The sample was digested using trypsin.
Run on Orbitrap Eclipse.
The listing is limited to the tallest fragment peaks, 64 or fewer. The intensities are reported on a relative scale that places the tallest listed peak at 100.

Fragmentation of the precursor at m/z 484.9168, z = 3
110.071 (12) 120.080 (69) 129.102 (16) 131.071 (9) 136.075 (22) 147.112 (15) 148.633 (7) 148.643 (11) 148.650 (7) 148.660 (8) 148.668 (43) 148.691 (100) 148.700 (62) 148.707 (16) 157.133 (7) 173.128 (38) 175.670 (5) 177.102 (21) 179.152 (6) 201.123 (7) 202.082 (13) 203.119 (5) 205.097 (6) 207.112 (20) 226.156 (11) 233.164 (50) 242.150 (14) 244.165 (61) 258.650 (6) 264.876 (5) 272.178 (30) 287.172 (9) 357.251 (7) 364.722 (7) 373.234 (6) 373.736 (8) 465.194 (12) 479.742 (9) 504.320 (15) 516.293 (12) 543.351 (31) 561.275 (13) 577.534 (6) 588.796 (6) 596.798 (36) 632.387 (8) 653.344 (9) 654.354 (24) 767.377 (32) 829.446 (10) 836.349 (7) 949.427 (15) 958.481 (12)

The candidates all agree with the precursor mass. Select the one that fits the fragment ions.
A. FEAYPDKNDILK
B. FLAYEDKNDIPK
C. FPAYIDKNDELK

Answer B: FLAYEDKNDIPK. b and y ions matched: 2 for A, 9 for B and 2 for C.

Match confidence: 99%
Peak identities: y(1) +K 147.112, y(2) +P 244.165, y(3) +I 357.251, y(7) 829.446, y(8) +E 958.481, y(8)++ 479.742, y(9)++ +Y 561.275, y(10)++ +A 596.798, y(11)++ +L 653.344, y(1)-H2O 129.102, y(2)-H2O 226.156, a(2) 233.164, Imm-F 120.080, Imm-Y 136.075